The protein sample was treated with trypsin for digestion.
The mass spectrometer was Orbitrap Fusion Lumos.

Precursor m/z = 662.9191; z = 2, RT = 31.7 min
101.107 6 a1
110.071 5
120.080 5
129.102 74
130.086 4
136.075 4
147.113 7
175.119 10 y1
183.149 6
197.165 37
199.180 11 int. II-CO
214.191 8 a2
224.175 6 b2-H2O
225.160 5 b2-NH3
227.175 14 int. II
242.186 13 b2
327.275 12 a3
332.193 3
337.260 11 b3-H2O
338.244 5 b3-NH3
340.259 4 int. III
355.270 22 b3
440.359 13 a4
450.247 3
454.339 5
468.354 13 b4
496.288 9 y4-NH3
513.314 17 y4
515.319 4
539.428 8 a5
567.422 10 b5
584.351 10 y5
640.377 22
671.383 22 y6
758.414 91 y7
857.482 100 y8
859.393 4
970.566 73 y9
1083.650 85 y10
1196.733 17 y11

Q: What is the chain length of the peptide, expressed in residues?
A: Number of residues: 12.

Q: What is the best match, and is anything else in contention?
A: KIIIVSSAPQIR
Estimated confidence: firm

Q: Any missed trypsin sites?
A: Cleavage was missed after K1, for a total of 1.